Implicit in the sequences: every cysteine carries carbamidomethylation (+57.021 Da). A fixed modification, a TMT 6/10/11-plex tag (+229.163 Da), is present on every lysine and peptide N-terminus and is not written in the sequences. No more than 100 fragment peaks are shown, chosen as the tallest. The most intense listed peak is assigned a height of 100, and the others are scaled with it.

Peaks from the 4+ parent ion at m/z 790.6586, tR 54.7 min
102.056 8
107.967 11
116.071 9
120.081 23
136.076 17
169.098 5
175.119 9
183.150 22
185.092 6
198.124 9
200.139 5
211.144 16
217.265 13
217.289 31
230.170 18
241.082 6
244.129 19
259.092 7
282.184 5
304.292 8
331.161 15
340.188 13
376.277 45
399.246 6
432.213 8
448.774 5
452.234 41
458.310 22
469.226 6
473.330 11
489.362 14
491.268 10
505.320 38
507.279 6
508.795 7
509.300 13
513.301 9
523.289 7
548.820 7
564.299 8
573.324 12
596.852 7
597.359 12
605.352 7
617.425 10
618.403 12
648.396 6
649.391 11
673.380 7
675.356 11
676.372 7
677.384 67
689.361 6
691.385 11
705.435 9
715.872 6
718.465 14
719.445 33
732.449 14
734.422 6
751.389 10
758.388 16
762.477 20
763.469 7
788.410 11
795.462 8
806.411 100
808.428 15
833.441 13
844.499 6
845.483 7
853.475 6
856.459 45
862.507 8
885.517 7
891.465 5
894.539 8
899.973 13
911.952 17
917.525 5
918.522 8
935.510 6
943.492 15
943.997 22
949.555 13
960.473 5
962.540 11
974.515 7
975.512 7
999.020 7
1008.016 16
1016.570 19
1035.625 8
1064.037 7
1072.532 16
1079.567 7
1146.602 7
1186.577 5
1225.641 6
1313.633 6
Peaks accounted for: 102.056 is imm(E), 120.081 is imm(F), 230.170 is intact tag, 282.184 is int. PIA, 340.188 is int. PLE, 376.277 is y1, 491.268 is b3, 505.320 is y2, 618.403 is y3, 691.385 is b5, 715.872 is y10 2+, 732.449 is y4, 751.389 is y11 2+, 806.411 is b6, 856.459 is y13 2+, 891.465 is y14-NH3 2+, 899.973 is y14 2+, 943.492 is y15 2+, 943.997 is y15 2+ 13C, 962.540 is y6, 1008.016 is y16 2+, 1072.532 is y17 2+
Best hit: SSSLSDPLEESSPIAAIFDTENLEK and a sodium ion in place of a proton (+21.982 Da), position not fixed by the fragments, 0.90
Source protein: Desmoplakin (Dsp, F1LMV6)
Location: 2613-2637

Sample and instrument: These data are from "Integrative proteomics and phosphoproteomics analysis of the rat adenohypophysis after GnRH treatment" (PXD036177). The biological material was derived from Rattus norvegicus. Experimental condition: material: adenohypophysis; multiplexed conditions: negative control and GnRH (gonadorelin) treated. The peptides come from proteins digested with trypsin. The instrument was Q Exactive HF, and the fragmentation method was HCD.